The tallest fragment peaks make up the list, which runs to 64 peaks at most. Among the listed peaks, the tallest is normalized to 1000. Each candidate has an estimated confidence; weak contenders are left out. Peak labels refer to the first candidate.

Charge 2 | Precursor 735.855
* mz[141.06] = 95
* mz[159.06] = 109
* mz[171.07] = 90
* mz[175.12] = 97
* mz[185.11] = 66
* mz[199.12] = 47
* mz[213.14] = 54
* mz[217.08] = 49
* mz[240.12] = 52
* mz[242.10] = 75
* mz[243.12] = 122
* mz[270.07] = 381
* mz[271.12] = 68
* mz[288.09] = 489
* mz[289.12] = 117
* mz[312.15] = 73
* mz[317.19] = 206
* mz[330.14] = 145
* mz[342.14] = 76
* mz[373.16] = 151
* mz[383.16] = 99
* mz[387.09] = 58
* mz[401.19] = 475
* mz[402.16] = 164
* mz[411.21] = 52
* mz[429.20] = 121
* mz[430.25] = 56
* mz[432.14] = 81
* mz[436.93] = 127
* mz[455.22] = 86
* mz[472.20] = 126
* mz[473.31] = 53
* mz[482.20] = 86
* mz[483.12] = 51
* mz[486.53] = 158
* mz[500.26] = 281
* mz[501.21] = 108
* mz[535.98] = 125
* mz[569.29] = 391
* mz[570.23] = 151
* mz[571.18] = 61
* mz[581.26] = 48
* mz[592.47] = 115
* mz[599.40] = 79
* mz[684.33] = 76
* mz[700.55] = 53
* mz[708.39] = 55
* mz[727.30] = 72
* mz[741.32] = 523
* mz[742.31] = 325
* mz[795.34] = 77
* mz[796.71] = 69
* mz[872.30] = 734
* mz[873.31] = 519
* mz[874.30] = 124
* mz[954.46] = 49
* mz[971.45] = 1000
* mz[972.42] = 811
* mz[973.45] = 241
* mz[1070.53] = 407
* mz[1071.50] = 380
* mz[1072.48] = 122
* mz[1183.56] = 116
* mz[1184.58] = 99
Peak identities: 175.12 y1+; 317.19 y3+; 432.14 y4+; 569.29 y5+; 684.33 y6+; 741.32 y7+; 872.30 y8+; 436.93 y8++; 971.45 y9+; 486.53 y9++; 1070.53 y10+; 535.98 y10++; 1183.56 y11+; 592.47 y11++; 700.55 y13++; 159.06 b2+; 288.09 b3+; 401.19 b4+; 500.26 b5+; 599.40 b6+; 954.46 y9-NH3+; 141.06 b2-H2O+; 270.07 b3-H2O+; 383.16 b4-H2O+; 482.20 b5-H2O+; 581.26 b6-H2O+; 373.16 a4+; 472.20 a5+; 402.16 b4+ isotope; 501.21 b5+ isotope; 570.23 y5+ isotope; 742.31 y7+ isotope; 873.31 y8+ isotope; 1184.58 y11+ isotope
Ranked matches:
- ASELVVMGDHDAAR | 99%
Modified residues: none
Explained intensity: 70%
Bond coverage: 12 of 13
Protein match: Myomesin-3 (MYOM3, Q5VTT5)
Protein's organism: Homo sapiens
Precursor neutral mass: 1469.695 Da
Residues the ladder does not order: none

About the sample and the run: The specimen is from Homo sapiens. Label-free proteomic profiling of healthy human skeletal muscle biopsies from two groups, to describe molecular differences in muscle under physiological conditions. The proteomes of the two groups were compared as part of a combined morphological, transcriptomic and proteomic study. Experimental condition: material: skeletal muscle biopsy; clinical group: healthy (no neuromuscular disorder); extract: whole tissue protein lysate, tryptic digest. Enzymatic digestion was performed using trypsin. Instrument: Orbitrap Fusion Lumos (fragmentation by HCD). Fragment tolerance: 0.5 m/z.